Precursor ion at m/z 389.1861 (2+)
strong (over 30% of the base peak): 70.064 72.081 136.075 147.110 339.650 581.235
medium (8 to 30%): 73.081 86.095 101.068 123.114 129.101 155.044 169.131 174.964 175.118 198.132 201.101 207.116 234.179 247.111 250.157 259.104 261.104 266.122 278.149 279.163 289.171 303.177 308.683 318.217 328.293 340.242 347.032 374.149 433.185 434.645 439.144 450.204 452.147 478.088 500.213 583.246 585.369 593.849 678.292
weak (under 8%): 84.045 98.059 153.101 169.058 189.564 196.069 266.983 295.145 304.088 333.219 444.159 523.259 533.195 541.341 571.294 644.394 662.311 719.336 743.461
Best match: VPMGDMK
Chance of being right: 0.98
Modified residues: none; Calculated monoisotopic mass: 776.3561 Da; Matched intensity: 40%; Bonds covered: 5 of 6; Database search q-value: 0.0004; Source protein: Aconitate hydratase (acnA, I3R1X8); Residues: 382-388; Stretches of unproven order: G4-D5
Fragment assignments: imm. P 70.064; imm. V 72.081; y1-H2O 129.101; y1 147.110; a2 169.131; y2 278.149; y6 2+ 339.650; y4 450.204; b5 500.213; y5 581.235; y6 678.292

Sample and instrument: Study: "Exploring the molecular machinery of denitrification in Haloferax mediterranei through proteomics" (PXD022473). Species: Haloferax mediterranei ATCC 33500. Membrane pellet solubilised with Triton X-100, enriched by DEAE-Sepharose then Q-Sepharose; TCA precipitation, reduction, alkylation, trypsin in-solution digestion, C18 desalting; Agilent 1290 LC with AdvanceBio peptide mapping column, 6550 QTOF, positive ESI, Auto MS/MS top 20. Sample details: strain: R-4 (ATCC 33500); material: membrane fraction (detergent micelles); genotype: wild type; treatment: anaerobic with 50 mM nitrate (denitrifying); time: 6 days anaerobic incubation; medium: 20% salt water with 0.5% yeast extract; extract: Triton X-100 solubilised membrane proteins; method: reversed-phase peptide LC, positive ESI QTOF, Auto MS/MS. Enzyme: trypsin. The experiment used CID for fragmentation.